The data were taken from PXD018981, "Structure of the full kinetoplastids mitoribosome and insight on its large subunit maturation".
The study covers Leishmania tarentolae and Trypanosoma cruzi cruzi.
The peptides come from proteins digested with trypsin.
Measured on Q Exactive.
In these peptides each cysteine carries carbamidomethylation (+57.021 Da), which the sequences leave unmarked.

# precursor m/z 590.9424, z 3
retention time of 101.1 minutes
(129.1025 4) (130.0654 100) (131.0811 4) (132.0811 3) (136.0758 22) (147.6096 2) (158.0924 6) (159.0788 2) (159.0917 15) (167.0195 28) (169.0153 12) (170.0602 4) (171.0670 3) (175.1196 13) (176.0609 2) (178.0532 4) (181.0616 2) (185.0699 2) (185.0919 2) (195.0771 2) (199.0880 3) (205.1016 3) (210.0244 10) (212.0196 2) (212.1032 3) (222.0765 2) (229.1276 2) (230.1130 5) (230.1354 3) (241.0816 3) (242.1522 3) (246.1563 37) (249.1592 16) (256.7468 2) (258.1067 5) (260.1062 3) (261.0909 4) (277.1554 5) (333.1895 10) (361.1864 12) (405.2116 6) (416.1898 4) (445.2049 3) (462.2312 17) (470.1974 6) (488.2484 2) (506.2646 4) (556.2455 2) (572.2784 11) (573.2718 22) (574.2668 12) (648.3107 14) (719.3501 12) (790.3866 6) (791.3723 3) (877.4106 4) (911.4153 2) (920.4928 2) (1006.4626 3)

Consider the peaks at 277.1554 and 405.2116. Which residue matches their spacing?
The difference is 128.0562, which corresponds to glutamine (Q), residue mass 128.0586.

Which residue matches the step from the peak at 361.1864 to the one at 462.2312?
The observed gap, 101.0448, agrees with the residue mass of threonine (T), 101.0477.

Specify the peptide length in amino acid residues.
Number of residues: 15.

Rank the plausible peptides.
YLQTMQESAAWTDAR [99%]

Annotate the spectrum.
246.1563 (y2), 136.0758 (imm(Y)), 462.2312 (y4), 249.1592 (a2), 159.0917 (imm(W)), 648.3107 (y5), 175.1196 (y1), 361.1864 (y3), 719.3501 (y6), 158.0924 (y1-NH3), 405.2116 (b3), 790.3866 (y7), 230.1130 (internal SAA), 277.1554 (b2), 506.2646 (b4), 877.4106 (y8), 1006.4626 (y9), 212.1032 (internal SAA-H2O), 445.2049 (y4-NH3), 488.2484 (b4-H2O), 229.1276 (y2-NH3)

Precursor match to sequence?
Theory gives m/z 590.9420; the error is then +0.6 ppm.

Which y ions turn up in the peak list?
y1, y2, y3, y4, y5, y6, y7, y8 and y9.

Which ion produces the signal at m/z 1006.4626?
mz=1006.4626; ion=y9; description=the last 9 residues (ESAAWTDAR), charge 1+